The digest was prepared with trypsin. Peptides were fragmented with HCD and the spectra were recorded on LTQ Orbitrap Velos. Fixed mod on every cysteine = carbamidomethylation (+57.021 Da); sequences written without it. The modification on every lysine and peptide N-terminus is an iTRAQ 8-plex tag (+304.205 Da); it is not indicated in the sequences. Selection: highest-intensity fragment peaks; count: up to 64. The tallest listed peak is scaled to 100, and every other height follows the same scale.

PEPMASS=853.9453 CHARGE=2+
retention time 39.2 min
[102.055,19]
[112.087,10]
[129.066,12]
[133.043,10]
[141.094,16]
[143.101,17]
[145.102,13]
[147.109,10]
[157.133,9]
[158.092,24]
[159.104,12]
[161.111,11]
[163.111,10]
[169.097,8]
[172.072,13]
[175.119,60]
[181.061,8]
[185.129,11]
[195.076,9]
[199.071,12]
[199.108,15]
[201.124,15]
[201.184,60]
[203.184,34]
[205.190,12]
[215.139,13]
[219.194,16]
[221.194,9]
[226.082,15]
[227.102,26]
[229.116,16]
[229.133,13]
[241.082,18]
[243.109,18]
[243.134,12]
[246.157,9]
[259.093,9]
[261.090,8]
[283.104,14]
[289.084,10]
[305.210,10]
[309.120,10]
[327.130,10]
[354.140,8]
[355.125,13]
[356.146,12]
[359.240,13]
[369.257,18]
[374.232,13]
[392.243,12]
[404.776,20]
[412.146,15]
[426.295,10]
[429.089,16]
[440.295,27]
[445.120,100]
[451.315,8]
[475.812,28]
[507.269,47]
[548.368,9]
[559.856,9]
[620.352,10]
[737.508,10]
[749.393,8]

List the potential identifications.
1. SDIEENGAVEIAR: 99%

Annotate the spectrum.
175.119 y1, 246.157 y2, 359.240 y3, 392.243 b1, 507.269 b2, 620.352 b3, 749.393 b4, 158.092 y1-17, 229.133 y2-17, 102.055 immonium E, 112.087 immonium R-17, 305.210 whole tag

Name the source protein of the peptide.
cAMP-dependent protein kinase type II-beta regulatory subunit (Prkar2b, P12369, Rattus norvegicus), residues 329 to 341.

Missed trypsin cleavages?
There are none.